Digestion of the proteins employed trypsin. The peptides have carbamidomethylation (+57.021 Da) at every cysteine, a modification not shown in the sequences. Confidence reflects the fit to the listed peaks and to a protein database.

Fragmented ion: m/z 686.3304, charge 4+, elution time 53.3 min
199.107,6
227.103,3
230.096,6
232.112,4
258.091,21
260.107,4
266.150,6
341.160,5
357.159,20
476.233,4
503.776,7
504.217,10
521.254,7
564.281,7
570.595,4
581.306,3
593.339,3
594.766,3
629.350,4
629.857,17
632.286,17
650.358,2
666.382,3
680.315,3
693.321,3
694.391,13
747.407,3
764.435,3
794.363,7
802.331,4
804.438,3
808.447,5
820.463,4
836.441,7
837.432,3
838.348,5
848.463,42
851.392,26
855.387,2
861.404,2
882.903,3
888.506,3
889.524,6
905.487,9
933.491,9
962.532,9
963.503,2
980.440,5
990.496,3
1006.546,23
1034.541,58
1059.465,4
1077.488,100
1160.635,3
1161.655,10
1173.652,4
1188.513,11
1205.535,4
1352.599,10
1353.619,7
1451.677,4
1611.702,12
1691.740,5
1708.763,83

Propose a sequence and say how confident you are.
TPPRELPGWPCVFQPEGTECKEK
Match probability: 99%
Also possible: nothing close

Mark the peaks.
1077.49	y9
1708.76	y14
1034.54	b9
848.46	b8
851.39	y7
1006.55	a9
258.09	int(PC)
357.16	int(PCV)
632.29	y15+++
694.39	b6
1611.70	y13
1188.51	y10-NH3
1352.60	y11
794.36	y6
564.28	y4
199.11	b2
230.10	int(PC-CO)
1691.74	y14-NH3
341.16	int(PGW)
980.44	y8
260.11	int(CV)
1451.68	y12
1205.54	y10
232.11	int(CV-CO)
820.46	a8
1059.47	y9-H2O
227.10	int(PE)
581.31	b5
593.34	int(PPREL)
693.32	y5
594.77	y10-NH3++
650.36	int(PRELPG)

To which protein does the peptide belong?
Probable alpha/beta-glucosidase agdC (SMACR_08332, A0A8S8ZNX0), residues 469 to 491.

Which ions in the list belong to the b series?
b2, b5, b6, b8 and b9.